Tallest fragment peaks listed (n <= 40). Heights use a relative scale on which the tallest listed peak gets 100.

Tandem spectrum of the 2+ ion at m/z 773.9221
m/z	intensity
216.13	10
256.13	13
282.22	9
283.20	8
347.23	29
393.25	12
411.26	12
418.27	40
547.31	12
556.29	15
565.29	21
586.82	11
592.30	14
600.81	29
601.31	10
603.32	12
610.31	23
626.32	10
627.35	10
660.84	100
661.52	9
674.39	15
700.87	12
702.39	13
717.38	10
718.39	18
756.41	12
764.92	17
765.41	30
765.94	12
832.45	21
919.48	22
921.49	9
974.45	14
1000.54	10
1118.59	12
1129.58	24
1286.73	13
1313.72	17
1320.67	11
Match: LITTAQSREEAISK
Assignment confidence: almost certain, 99%
Modified residues: none; Formula: C65H115N19O24; Theoretical neutral mass: 1545.8362 Da; Bonds covered: 11 of 13; Measured neutral mass: 1545.830 Da
Assigned peaks:
ion	m/z
y2-H2O	216.13
y3	347.23
b4-H2O	411.26
y4	418.27
y5	547.31
b10-H2O^2+	556.29
b10^2+	565.29
b11-NH3^2+	592.30
b11^2+	600.81
y11-H2O^2+	601.31
y11^2+	610.31
y12^2+	660.84
b13^2+	700.87
y13^2+	717.38
parent-H2O^2+	764.92
parent-NH3^2+	765.41
y7	832.45
y8	919.48
b9	1000.54
y10	1118.59
b10	1129.58
b12	1313.72
y12	1320.67

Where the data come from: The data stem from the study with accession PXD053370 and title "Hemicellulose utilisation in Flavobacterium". Sample species: Flavobacterium sp. F52. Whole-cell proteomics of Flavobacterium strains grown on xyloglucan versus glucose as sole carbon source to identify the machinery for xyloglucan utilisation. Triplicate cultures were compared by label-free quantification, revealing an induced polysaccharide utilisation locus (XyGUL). Recorded for this sample: strain: DSM2064 (UW101); material: whole cells; medium: minimal A medium with glucose. The proteins were cleaved with trypsin. The measurements were made on Orbitrap Fusion.